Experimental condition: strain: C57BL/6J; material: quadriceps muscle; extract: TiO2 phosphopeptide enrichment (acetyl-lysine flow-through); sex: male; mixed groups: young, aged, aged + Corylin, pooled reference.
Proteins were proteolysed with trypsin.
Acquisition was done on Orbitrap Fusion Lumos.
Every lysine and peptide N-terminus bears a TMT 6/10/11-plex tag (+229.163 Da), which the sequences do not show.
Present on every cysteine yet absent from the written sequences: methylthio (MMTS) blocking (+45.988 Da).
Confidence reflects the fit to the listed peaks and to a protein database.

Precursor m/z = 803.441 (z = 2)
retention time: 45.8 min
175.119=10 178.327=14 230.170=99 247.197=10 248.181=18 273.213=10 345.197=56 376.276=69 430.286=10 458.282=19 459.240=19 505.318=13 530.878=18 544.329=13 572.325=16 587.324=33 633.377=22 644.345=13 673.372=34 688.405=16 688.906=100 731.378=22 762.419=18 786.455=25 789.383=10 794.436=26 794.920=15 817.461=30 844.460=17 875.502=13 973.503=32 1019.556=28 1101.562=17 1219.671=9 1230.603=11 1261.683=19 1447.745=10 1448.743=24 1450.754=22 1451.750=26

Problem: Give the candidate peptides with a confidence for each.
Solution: DLEGSLEQEK
Estimated confidence: 99%
Lower-ranked matches: none found

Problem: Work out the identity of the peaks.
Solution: cleaved tag 230.17; b(1)+ 345.20; y(1)+ 376.28; a(2)+ 430.29; b(2)+ 458.28; y(2)+ 505.32; b(3)+ 587.32; y(3)+ 633.38; b(4)+ 644.35; b(5)+ 731.38; y(4)+ 762.42; prec-H2O++ 794.44; prec-NH3++ 794.92; b(6)+ 844.46; y(5)+ 875.50; b(7)+ 973.50; y(7)+ 1019.56; b(8)+ 1101.56; b(9)+ 1230.60; y(9)+ 1261.68

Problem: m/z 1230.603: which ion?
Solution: The signal at m/z 1230.603 corresponds to b(9)+, namely the first 9 residues (DLEGSLEQE), charge 1+.

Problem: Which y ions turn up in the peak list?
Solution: y1, y2, y3, y4, y5, y7 and y9.

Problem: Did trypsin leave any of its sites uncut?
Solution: Count: 0.

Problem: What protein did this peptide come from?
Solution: Myosin-2 (Myh2, G3UW82), residues 1040 to 1049 (not unique: other genes encoding it, 6).